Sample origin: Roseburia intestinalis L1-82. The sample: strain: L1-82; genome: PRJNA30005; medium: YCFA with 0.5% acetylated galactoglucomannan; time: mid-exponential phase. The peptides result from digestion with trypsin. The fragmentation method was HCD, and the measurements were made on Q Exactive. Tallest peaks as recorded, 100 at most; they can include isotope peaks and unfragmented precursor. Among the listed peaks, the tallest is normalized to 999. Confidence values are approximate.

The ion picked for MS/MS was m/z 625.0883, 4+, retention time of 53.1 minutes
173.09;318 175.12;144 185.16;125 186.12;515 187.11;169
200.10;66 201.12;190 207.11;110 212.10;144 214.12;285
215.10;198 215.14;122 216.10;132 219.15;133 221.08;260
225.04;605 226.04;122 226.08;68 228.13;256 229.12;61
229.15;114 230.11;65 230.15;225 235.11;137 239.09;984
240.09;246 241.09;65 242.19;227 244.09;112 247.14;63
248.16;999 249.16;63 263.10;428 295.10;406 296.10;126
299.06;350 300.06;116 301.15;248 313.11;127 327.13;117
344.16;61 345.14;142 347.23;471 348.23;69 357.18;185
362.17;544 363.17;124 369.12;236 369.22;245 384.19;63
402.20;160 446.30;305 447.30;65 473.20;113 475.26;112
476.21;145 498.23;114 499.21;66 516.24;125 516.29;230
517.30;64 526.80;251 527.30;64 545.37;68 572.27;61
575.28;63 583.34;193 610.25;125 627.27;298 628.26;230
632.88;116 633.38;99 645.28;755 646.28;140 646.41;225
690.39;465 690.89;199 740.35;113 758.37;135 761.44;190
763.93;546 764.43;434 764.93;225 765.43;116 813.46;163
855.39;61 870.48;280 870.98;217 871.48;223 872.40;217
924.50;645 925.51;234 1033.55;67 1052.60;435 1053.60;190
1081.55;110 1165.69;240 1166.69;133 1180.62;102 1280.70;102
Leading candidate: TAQTNELNVFDVLKYDTVVVTK
Conf.: secure, 99%
Not ruled out: none close
PTMs: none
Chemical formula: C112H181N27O37
Precursor error: +5.2 ppm
Share of listed intensity explained: 75%
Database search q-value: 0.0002
Protein match: Large ribosomal subunit protein uL4 (rplD, C7GD04)
Location: 174-195
Species: Roseburia intestinalis
Labelled peaks:
b2: 173.09
int(NV-CO): 186.12
int(DV-CO): 187.11
int(AQ): 200.10
int(TV): 201.12
int(QT-H2O): 212.10
int(NV): 214.12
int(DV): 215.10
y4-NH3++: 215.14
int(TN): 216.10
int(VF-CO): 219.15
int(NE-H2O): 226.08
int(LN): 228.13
int(QT): 230.11
y2-H2O: 230.15
int(FD-CO): 235.11
int(LK): 242.19
int(NE): 244.09
int(VF): 247.14
y2: 248.16
y2 13C: 249.16
int(FD): 263.10
b3: 301.15
int(TNE-H2O): 327.13
int(QTN): 344.16
int(TNE): 345.14
y3: 347.23
y3 13C: 348.23
int(NEL): 357.18
int(VFD): 362.17
int(VFD) 13C: 363.17
b4-H2O: 384.19
b4: 402.20
y4: 446.30
y4 13C: 447.30
int(QTNE): 473.20
int(FDVL): 475.26
int(NVFD): 476.21
b5-H2O: 498.23
b5-NH3: 499.21
b5: 516.24
y9++: 526.80
y9++ 13C: 527.30
y5: 545.37
y10++: 583.34
b6-H2O: 627.27
b6-NH3: 628.26
y11++: 632.88
y11++ 13C: 633.38
b6: 645.28
b6 13C: 646.28
y6: 646.41
y12++: 690.39
y12++ 13C: 690.89
b7-H2O: 740.35
b7: 758.37
y7: 761.44
y13++: 763.93
y13++ 13C: 764.43
y13++ 13C2: 764.93
y13++ 13C3: 765.43
y14++: 813.46
b8-NH3: 855.39
y15++: 870.48
y15++ 13C: 870.98
y15++ 13C2: 871.48
b8: 872.40
y8: 924.50
y8 13C: 925.51
y9: 1052.60
y9 13C: 1053.60
y10: 1165.69
y10 13C: 1166.69